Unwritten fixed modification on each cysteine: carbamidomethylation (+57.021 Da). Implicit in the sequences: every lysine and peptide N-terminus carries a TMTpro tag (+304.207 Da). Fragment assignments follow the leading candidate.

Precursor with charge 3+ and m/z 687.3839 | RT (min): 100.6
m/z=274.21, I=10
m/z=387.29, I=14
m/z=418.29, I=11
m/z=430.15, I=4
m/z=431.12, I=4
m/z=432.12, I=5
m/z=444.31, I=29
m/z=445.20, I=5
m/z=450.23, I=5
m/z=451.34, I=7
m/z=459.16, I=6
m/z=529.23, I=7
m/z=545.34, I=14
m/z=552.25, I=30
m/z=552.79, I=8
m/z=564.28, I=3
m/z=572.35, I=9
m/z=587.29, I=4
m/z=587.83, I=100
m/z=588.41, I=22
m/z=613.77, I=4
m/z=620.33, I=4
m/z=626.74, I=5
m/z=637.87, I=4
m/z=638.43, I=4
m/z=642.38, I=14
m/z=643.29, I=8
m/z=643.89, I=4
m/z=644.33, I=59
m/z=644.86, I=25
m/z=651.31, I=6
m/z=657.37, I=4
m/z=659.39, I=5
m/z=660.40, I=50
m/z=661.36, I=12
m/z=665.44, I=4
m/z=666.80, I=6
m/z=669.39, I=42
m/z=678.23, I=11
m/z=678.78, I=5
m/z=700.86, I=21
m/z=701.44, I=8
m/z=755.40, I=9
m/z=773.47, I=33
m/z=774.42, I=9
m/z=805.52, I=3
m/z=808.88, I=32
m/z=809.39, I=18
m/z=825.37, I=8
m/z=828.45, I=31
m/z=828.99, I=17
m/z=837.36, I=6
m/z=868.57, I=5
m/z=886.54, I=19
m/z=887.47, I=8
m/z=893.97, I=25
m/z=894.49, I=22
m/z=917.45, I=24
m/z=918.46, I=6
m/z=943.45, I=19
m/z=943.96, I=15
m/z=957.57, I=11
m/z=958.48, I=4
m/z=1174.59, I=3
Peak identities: y2 +VR (274.21) | y3 +I (387.29) | y4 +G (444.31) | y5 +T (545.34) | y6 +D (660.40) | y7 +L (773.47) | y8 +L (886.54) | y9 +A (957.57) | y10²⁺ +W (572.35) | y12²⁺ +SA (651.31) | b1 +L (418.29) | b6 (917.45) | b8 +WA (1174.59) | b8²⁺ (587.83) | b10²⁺ +LL (700.86) | b12²⁺ +DT (808.88) | b13²⁺ +G (837.36) | b14²⁺ +I (893.97) | b15²⁺ +V (943.45) | y7-H2O (755.40) | y8-H2O (868.57) | y6-H2O or y12-H2O²⁺ (642.38) | b9²⁺ or b3 (644.33) | b5-H2O or b13-H2O²⁺ (828.45) | y4 M+1 (445.20) | y6 M+1 (661.36) | y7 M+1 (774.42) | y8 M+1 (887.47) | b6 M+1 (918.46) | y9 M+1 (958.48)
Match: LPEDSAWALLDTGIVR
P(correct): 99%
Chemical formula: C87[13C]7H151N21[15N]2O28 | Monoisotopic mass: 2059.1274 Da | Error: +1.2 ppm | Matched intensity: 64% | Backbone bonds with an ion: 12 of 15 | Source protein: Pigment protein (KY5_8117, A0A291QNQ0) | Protein positions: 40-55 | Order not fixed by the main ion series: P2-D4, S5-A6

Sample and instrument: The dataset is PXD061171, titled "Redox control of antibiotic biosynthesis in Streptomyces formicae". Sample origin: Streptomyces formicae. The sample: material: whole-cell biomass; medium: SFM agar; time: 5 days growth. Protein cleavage by trypsin. The measurements used Orbitrap Eclipse as the mass spectrometer and CID for fragmentation. The fragment scans are low resolution (about ±0.5 m/z).